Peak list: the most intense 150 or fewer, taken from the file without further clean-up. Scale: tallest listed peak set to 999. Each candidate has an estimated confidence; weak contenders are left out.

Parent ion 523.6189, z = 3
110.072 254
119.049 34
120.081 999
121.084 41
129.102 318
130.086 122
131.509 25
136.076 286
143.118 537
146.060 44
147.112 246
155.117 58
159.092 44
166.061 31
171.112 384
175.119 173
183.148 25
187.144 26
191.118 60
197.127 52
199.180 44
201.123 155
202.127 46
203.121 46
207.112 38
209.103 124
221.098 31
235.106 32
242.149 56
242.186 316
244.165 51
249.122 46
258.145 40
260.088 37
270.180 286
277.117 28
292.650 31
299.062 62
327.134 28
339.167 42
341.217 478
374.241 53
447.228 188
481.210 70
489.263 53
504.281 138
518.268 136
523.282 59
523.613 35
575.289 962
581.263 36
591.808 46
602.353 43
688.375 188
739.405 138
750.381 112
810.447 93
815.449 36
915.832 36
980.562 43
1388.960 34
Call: [+57.0215]-LVAYYTLIGASGQR
Certainty: 90%
Other candidates: nothing close
Modified residues: carbamidomethylation on the N-terminus
Elemental formula: C71H113N19O21
Monoisotopic mass: 1567.8358 Da
Precursor mass error: -0.6 ppm
Bonds covered: 9 of 13
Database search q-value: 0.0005
From protein: Complement C3 (C3, P01024)
Measured neutral mass: 1567.835 Da
Order not shown by the fragments: Y5-L7, S11-Q13
Interpreted peaks: 136.076: imm Y, 143.118: a1+, 171.112: b1+, 175.119: y1+, 207.112: int(AY-CO), 235.106: int(AY), 242.149: int(IGA), 242.186: a2+, 270.180: b2+, 327.134: int(YY), 341.217: b3+, 447.228: y4+, 504.281: b4+, 518.268: y5+, 575.289: y6+, 688.375: y7+, 750.381: b6-H2O+

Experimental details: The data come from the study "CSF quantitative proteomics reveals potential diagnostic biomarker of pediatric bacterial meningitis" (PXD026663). The sample analysed here came from Homo sapiens. Experimental condition: material: cerebrospinal fluid. Protease used: trypsin. Spectra were acquired on Q Exactive. Where isotope peaks gave a fragment's charge, it was converted to its singly charged m/z.